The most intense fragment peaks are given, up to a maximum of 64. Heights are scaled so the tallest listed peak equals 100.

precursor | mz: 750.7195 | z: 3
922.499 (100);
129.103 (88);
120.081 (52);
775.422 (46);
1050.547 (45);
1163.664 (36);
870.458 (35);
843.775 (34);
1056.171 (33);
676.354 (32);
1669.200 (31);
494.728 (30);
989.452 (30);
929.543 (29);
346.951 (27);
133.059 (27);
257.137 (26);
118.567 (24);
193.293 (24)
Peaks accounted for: {"y6": 676.354, "y7 +V": 775.422, "y8 +F": 922.499, "y9 +Q": 1050.547, "b10++": 494.728, "y1-H2O": 129.103, "Imm-F": 120.081}
Plausible peptides:
#1 M[Oxidation]GKPSDGLEGVLQFVVDTVDK (probable, 90%)
PTMs: oxidation on M1
Molecular formula: C98H160N24O34S
Precursor error: +5.2 ppm
Explained intensity: 52%
Cleavages seen: 5 of 20
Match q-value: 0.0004
Protein match: Fumarate hydratase (DEACI_0125, A0A8S0W653)
Protein's organism: Acididesulfobacillus acetoxydans
Residues whose order the peaks leave open: M1-G10, V11-L12, V16-K21

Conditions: Organism: Acididesulfobacillus acetoxydans. Conditions of this sample: strain: DSM 29876; material: cells; medium: anoxic basal medium with glycerol and yeast extract; time: mid-exponential phase; treatment: nitrate as electron acceptor (20 mM nitrate). The enzyme used for digestion was trypsin. Precursors were fragmented using HCD; instrument: Orbitrap Exploris 480.